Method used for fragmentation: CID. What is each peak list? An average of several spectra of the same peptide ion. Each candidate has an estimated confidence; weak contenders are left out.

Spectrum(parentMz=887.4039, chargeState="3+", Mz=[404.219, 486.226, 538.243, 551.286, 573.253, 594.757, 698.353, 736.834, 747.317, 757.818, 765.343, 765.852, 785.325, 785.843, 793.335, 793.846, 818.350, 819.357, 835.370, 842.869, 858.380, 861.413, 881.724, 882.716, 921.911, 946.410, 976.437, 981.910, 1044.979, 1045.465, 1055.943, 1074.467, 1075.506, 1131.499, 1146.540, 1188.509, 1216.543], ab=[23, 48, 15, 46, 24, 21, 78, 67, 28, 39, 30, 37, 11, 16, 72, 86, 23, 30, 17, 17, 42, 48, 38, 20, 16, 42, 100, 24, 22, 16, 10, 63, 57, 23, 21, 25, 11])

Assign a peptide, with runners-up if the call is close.
TQGGAASSSAQQGGPNDAVDYFFQTR, 99%

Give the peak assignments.
y7 (976.44); y5 (698.35); y12²⁺ (736.83); b12 (1074.47); y8 (1075.51); b6 (486.23); y6 (861.41); y4 (551.29); b11 (946.41); precursor-NH3³⁺ (881.72); y13²⁺ isotope (765.85); y13²⁺ (765.34); b9 (747.32); b14 (1188.51); b7 (573.25); y3 (404.22); b10 (818.35); y9 (1146.54); y16²⁺ (921.91)

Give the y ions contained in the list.
y3, y4, y5, y6, y7, y8, y9, y12, y13 and y16.

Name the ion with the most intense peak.
That peak, m/z 976.437, is y7: the last 7 residues (DYFFQTR), charge 1+.

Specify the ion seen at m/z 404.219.
The ion observed at m/z 404.219 is y3. It represents the last 3 residues (QTR), charge 1+.